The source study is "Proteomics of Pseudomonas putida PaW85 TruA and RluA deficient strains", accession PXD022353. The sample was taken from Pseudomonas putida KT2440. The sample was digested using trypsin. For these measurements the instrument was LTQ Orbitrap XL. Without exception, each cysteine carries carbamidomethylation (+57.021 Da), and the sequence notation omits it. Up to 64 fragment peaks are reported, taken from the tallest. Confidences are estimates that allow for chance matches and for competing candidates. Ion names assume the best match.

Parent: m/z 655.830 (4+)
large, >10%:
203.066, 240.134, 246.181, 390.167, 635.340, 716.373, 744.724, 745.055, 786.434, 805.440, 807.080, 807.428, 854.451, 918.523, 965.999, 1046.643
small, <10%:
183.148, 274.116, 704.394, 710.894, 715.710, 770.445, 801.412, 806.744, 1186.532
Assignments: 246.181 = y_2 +VK; 635.340 = y_5 +PYE; 805.440 = y_7 +GI; 918.523 = y_8 +L; 965.999 = y_17^2+; 715.710 = y_19^3+ +TL; 744.724 = y_20^3+ +S; 806.744 = y_21^3+ +W; 203.066 = b_2 +SD; 274.116 = internal WS; 390.167 = internal PYE; 745.055 = y_20^3+ iso1; 807.080 = y_21^3+ iso1
Sequence: SDWSTLSHTADMLEKLGIPYEVK (probable)
PTMs: none
Elemental formula: C117H182N28O38S
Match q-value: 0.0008
Neutral mass: 2619.291 Da
Order not fixed by the main ion series: S1-D2, T5-L6, S7-K15, G17-I18, P19-E21, V22-K23